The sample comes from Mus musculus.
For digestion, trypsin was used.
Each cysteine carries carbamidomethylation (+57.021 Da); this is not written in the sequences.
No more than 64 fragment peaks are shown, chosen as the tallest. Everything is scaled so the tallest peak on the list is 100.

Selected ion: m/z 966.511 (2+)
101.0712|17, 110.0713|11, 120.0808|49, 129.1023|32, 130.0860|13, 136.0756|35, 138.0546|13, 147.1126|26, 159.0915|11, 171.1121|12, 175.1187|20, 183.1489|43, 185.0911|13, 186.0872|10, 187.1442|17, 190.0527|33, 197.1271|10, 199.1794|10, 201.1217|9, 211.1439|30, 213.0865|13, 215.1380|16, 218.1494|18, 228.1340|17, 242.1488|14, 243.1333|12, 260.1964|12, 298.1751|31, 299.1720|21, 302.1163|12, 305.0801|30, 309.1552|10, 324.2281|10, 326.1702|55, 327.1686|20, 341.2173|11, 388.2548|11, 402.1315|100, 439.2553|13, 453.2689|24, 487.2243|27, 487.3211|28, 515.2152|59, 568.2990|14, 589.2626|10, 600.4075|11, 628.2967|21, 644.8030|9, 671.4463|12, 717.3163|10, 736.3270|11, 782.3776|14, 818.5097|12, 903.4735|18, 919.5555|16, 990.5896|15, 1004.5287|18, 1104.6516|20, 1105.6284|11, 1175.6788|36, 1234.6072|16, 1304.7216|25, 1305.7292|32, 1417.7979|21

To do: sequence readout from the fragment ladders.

The neutral mass of the precursor (m/z 966.511, 2+) is 1931.007 Da.

y series (read from the C-terminus; start 19.018, water plus a proton):
y1 147.1126: +128.0948 = K
y2 260.1964: +113.0838 = L/I
y4 487.3211: +227.1247 = maybe A + R, or L/I + N, or Q + V; order not shown
y5 600.4075: +113.0864 = L/I
y6 671.4463: +71.0388 = A
y7 818.5097: +147.0634 = F
y8 919.5555: +101.0458 = T
y9 990.5896: +71.0341 = A
y10 1104.6516: +114.0620 = N
y11 1175.6788: +71.0272 = A
y12 1304.7216: +129.0428 = E
y13 1417.7979: +113.0763 = L/I
The gap from the last y ion to the whole peptide (MH+) is 514.22, which corresponds to a gap, left open

b series, N-terminal residue first, counted from a proton (1.007):
b1 190.0527: +189.0454 = M(+15.99) with the terminal +42.01
b2 305.0801: +115.0274 = D
b3 402.1315: +97.0514 = P
b4 515.2152: +113.0837 = L/I
b5 628.2967: +113.0815 = L/I

So far the sequence reads (+42.01)-M(+15.99)DPLLEANATFAL(227.1247 Da)LK, with masses in place of the unread parts. L stands for leucine or isoleucine, which have the same mass.

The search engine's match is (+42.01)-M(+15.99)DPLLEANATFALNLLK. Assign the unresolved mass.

227.1247: NL, 227.127 by calculation
Total: 1931.007 Da calculated, 1931.007 Da from the precursor.

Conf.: 99%
Peak identities: Imm-F = 120.08, y1-H2O = 129.10, y1-NH3 = 130.09, y1 = 147.11, internal-PL-CO = 183.15, internal-DP-CO = 185.09, internal-AN = 186.09, b1 = 190.05, internal-PL = 211.14, internal-DP = 213.09, internal-LE-CO = 215.14, internal-LN = 228.13, internal-LE = 243.13, y2 = 260.20, internal-ALN = 299.17, b2 = 305.08, internal-PLL = 324.23, internal-DPL = 326.17, internal-LNL = 341.22, b3 = 402.13, internal-DPLL = 439.26, internal-PLLE = 453.27, a4 = 487.22, y4 = 487.32, b4 = 515.22, y5 = 600.41, b5 = 628.30, y6 = 671.45, y7 = 818.51, y8 = 919.56, y9 = 990.59, y10 = 1104.65, y11 = 1175.68, y12 = 1304.72, y12 iso1 = 1305.73, y13 = 1417.80